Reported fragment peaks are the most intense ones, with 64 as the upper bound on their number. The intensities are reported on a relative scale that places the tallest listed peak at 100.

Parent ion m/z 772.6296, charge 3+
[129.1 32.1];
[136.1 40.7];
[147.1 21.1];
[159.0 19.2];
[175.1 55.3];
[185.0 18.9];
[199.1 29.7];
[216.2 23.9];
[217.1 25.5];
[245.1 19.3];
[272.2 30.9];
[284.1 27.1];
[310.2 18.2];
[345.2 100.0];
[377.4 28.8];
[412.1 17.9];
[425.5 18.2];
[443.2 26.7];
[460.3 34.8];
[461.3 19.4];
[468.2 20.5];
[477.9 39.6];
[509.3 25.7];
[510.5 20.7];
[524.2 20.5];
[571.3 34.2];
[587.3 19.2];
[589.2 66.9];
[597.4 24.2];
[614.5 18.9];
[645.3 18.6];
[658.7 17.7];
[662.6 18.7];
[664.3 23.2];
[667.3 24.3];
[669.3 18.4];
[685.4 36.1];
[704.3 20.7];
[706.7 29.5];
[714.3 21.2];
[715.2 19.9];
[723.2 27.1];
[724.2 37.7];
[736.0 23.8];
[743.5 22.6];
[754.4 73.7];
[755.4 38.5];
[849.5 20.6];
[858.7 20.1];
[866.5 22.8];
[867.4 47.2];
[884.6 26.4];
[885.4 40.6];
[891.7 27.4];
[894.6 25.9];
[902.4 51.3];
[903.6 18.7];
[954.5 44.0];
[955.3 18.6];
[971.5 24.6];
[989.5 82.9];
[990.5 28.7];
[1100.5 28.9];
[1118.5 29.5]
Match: EDSTHDSLSQESES[+79.9663]DEDGIR [good]; or EDSTHDSLSQES[+79.9663]ESDEDGIR [speculative]
Same sequence; the site is what is uncertain.
Mods: phosphorylation on S14; Molecular formula: C86H135N26O47P; Precursor error: -1.8 ppm; From protein: RNA polymerase II-associated protein 3 (Rpap3, Q9D706); Location: 109-128; Observed mass: 2314.867 Da; Residues the ladder does not order: E1-D2, T4-D6, S7-L8, S9-Q10, E11-S12, E13-S14, G18-I19
Fragment ions under the best match: 175.1 y1, 217.1 a2, 245.1 b2, 345.2 y3, 443.2 y4-NH3 or b8++, 460.3 y4, 571.3 y5-H2O, 589.2 y5, 658.7 b12++, 662.6 y17+++, 667.3 b6-H2O or y12-H3PO4++, 685.4 b6, 704.3 y6, 867.4 b8-H2O, 885.4 b8, 902.4 y8-H3PO4, 954.5 b9-H2O, 955.3 b9-H2O isotope, 989.5 y9-H3PO4, 990.5 y9-H3PO4 isotope, 1100.5 b10, 1118.5 y10-H3PO4

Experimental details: The sample under study is from Mus musculus. MS used: Orbitrap Fusion Lumos. Fragment tolerance: 0.5 m/z.